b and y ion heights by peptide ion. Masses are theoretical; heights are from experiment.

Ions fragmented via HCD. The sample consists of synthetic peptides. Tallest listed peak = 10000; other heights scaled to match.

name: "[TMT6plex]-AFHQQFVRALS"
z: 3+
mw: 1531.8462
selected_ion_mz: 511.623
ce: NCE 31
peak_mz: [106.050,110.071,219.134,293.171,301.207,357.200,421.230,446.272,448.276,474.767,494.764,543.296,544.298,545.341,585.335,622.349,657.867,692.409,713.393,714.409,820.468,948.526]
I: [1081,3647,270,3784,1216,10000,5811,1621,7974,676,1487,540,405,2703,9189,405,811,5137,1081,811,4189,1216]
ion: ["y1","imm H","y2","b3++","b1","b4++","b5++","y4","b2","y8++","b6++","y9++","b7++","y5","b3","b8++","b9++","y6","b4","b10++","y7","y8"]

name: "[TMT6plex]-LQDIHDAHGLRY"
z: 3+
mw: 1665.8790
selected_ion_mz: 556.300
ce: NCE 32
peak_mz: [182.081,323.177,338.182,343.254,358.696,416.209,418.745,451.266,471.313,476.258,484.738,508.288,511.777,541.281,580.307,586.340,608.817,645.347,665.359,699.424,716.384,831.411,836.483,951.510,968.470,1022.547,1081.554]
I: [300,700,100,500,400,500,800,200,500,2700,2300,1899,500,2000,200,10000,300,2400,100,3899,3401,4800,300,800,1100,400,100]
ion: ["y1","y5++","y2","b1","y6++","y7++","b5++","y3","b2","b6++","y8++","y4","b7++","y9++","b8++","b3","b9++","y5","b10++","b4","y6","y7","b5","b6","y8","b7","y9"]

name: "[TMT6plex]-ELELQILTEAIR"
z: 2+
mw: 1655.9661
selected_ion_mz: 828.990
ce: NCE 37
peak_mz: [175.119,288.203,359.213,472.297,488.283,589.330,601.339,702.414,714.424,815.499,842.482,943.557,955.566,1056.641,1068.650,1169.698,1185.684,1298.768,1369.778]
I: [6899,700,6401,3201,800,1200,8101,1801,3999,2300,10000,2500,5200,3501,2100,800,2700,4600,800]
ion: ["y1","y2","b1","b2","y4","y5","b3","y6","b4","y7","b5","y8","b6","y9","b7","b8","y10","y11","b10"]

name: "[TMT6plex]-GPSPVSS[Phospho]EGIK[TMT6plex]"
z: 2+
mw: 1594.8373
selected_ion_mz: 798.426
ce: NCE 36
peak_mz: [287.192,376.276,384.244,471.276,489.360,546.381,667.398,675.424,754.430]
I: [4299,10000,800,4099,600,3201,3101,1300,1300]
ion: ["b1","y1","b2","b3","y2","y3","b5","y4","b6"]

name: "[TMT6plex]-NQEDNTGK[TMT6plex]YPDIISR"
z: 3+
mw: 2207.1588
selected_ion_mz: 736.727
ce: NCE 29
peak_mz: [175.119,344.213,488.319,601.314,639.374,673.359,689.898,700.399,716.341,746.920,754.891,804.433,860.931,863.462,868.954,917.473,932.984,974.015,1017.531]
I: [1100,200,5298,600,200,1899,400,800,3601,6899,2700,1100,10000,600,500,1300,800,800,1500]
ion: ["y1","b1","y4","b3","y9++","b8++","y10++","y6","b4","y11++","b9++","y12++","b11++","y7","y13++","b12++","y14++","b13++","b14++"]

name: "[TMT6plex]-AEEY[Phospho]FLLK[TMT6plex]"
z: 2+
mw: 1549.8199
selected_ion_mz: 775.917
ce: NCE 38
peak_mz: [301.207,376.276,430.250,489.360,559.292,602.444,749.512,802.322,949.391,992.542,1062.475,1121.584,1175.559,1250.627]
I: [4399,10000,4500,4500,3899,2300,1899,2500,2900,800,2700,500,1801,200]
ion: ["b1","y1","b2","y2","b3","y3","y4","b4","b5","y5","b6","y6","b7","y7"]

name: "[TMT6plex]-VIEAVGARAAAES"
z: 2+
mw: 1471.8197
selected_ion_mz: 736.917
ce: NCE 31
peak_mz: [235.092,306.130,329.239,442.323,513.319,548.837,571.365,584.356,604.305,619.875,642.402,675.342,684.396,732.363,741.471,798.492,831.432,869.529,902.469,1031.512,1144.596]
I: [200,100,7798,2600,2700,500,2900,900,200,1200,1801,300,10000,1899,2700,600,1100,500,2400,1899,3000]
ion: ["y2","y3","b1","b2","b8++","b9++","b3","b10++","y6","b11++","b4","y7","b12++","y8","b5","b6","y9","b7","y10","y11","y12"]

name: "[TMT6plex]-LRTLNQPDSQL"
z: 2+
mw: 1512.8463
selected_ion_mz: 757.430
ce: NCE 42
peak_mz: [132.102,260.160,343.254,347.193,414.269,478.298,499.355,526.824,559.272,584.338,600.403,627.854,691.883,713.487,827.530,955.589,1167.668,1171.607,1254.700]
I: [800,300,1600,200,2500,3999,900,1200,700,10000,300,1400,500,800,3301,1801,1801,100,300]
ion: ["y1","y2","b1","y3","b5++","b6++","b2","b7++","y5","b8++","b3","b9++","b10++","b4","b5","b6","b8","y10","b9"]

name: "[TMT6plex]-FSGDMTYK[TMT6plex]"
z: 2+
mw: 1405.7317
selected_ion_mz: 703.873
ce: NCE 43
peak_mz: [376.276,377.239,464.271,521.292,539.339,636.319,640.387,767.360,771.427,868.407,886.454,943.476,1030.508,1031.471]
I: [5098,3401,1500,800,3101,10000,1899,1899,2600,1801,400,600,1000,900]
ion: ["y1","b1","b2","b3","y2","b4","y3","b5","y4","b6","y5","y6","y7","b7"]

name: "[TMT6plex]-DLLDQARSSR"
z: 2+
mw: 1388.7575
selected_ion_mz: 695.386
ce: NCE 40
peak_mz: [175.119,262.151,345.197,349.183,352.694,410.207,458.281,466.749,505.284,521.298,523.291,564.814,571.365,576.321,608.330,704.380,814.451,819.407,885.488,932.491,1041.589,1045.575,1128.621]
I: [3701,900,10000,1899,2500,400,4800,300,300,1300,4700,400,3701,300,2000,3000,2600,500,1700,400,300,900,200]
ion: ["y1","y2","b1","y3","y6++","y7++","b2","y8++","y4","b7++","y9++","b8++","b3","y5","b9++","y6","b5","y7","b6","y8","b7","y9","b8"]